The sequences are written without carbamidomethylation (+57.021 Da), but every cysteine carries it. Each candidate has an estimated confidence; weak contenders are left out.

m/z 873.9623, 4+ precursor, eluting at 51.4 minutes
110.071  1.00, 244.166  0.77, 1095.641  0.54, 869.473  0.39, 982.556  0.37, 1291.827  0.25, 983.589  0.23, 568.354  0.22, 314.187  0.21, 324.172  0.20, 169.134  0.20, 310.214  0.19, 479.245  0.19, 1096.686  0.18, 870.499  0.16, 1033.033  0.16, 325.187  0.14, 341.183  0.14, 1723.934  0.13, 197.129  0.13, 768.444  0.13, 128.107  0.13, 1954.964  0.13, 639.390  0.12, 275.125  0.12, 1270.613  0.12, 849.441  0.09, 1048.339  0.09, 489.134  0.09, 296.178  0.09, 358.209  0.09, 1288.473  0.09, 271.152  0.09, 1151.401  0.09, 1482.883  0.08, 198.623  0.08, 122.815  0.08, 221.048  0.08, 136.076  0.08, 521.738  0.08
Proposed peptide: [Acetyl]-IWHHTFYNELRVAPEEHPVLLTEAPLNPK
Conf.: highly likely, 90%
Chemical formula: C163H242N42O44
Monoisotopic mass: 3491.7990 Da
Precursor mass error: +6.0 ppm
What each peak is: 110.071 H immonium | 128.107 a1 | 136.076 Y immonium | 169.134 PV-28 internal | 197.129 PV internal | 244.166 y2 | 275.125 HH internal | 310.214 PVL internal | 314.187 a2 | 324.172 b2-18 | 325.187 PLN internal | 341.183 y3-17 | 358.209 y3 | 479.245 b3 | 869.473 y8 | 982.556 y9 | 1095.641 y10

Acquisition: The sample derives from Homo sapiens. Peptides were generated by digestion with trypsin. The fragments were produced by HCD.